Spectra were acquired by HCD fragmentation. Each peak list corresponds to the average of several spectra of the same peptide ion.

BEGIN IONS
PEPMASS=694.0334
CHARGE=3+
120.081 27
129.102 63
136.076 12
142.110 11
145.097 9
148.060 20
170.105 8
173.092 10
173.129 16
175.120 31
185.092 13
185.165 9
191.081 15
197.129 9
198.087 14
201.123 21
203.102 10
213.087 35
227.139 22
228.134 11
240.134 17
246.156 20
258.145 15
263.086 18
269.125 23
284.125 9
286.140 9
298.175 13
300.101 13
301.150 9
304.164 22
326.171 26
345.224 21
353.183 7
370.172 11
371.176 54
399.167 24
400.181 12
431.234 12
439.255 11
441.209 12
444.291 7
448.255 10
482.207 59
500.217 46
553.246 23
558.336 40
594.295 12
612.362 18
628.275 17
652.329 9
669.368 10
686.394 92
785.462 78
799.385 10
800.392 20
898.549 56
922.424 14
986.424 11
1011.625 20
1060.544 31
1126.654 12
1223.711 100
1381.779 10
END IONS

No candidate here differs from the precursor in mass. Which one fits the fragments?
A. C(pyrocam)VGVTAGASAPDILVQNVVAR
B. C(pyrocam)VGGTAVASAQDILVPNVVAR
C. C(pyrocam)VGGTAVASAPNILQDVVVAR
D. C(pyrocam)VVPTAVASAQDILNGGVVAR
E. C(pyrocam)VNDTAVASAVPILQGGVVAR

C(pyrocam)VGVTAGASAPDILVQNVVAR (A). b and y ion matches: 17 for A, 10 for B, 10 for C, 7 for D and 6 for E.

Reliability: 99%
Fragment matches:
- 1223.711: y11
- 686.394: y6
- 785.462: y7
- 482.207: b5-H2O
- 898.549: y8
- 371.176: a4
- 500.217: b5
- 558.336: y5
- 213.087: int PD
- 175.120: y1
- 326.171: int PDI
- 399.167: b4
- 553.246: b6-H2O
- 201.123: int VT
- 345.224: y3
- 1011.625: y9
- 246.156: y2
- 612.362: y11++
- 240.134: int GVT-H2O
- 628.275: b7
- 173.129: int VT-CO
- 258.145: int GVT
- 300.101: b3
- 185.092: int PD-CO
- 1126.654: y10
- 439.255: int PDIL
- 228.134: int VQ
- 669.368: y6-NH3
- 1381.779: y13
- 173.092: int TA
- 301.150: int TAGA
- 145.097: int TA-CO
- 284.125: int APD
- 444.291: y4